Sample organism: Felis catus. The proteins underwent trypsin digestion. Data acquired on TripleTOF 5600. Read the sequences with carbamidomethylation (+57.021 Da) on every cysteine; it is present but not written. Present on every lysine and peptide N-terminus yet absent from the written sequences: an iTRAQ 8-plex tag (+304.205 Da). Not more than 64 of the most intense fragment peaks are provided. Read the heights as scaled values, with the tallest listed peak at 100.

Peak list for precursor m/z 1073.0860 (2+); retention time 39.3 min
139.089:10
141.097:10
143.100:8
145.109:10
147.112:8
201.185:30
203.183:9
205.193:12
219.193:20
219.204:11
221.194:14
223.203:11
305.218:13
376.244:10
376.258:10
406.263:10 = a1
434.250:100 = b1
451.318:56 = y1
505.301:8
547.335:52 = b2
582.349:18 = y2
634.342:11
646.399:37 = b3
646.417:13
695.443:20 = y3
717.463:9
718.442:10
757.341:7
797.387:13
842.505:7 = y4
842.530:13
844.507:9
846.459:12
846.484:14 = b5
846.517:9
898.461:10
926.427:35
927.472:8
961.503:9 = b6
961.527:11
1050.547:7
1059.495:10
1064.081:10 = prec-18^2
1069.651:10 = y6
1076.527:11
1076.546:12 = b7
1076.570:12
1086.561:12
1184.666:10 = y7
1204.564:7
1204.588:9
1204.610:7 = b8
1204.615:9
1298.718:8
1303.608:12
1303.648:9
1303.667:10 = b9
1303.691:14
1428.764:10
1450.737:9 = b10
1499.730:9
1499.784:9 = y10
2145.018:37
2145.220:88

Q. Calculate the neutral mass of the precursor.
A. It comes to 2144.157 Da, via (m/z − 1.00728) × 2.

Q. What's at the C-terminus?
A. Residue: lysine (K).

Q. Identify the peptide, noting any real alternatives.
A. {"EIVAEDDQVFLMK": 0.99}

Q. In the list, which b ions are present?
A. b1, b2, b3, b5, b6, b7, b8, b9 and b10.

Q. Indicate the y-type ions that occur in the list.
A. y1, y2, y3, y4, y6, y7 and y10.

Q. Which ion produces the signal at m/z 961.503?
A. The ion b6 accounts for m/z 961.503: the first 6 residues (EIVAED), charge 1+.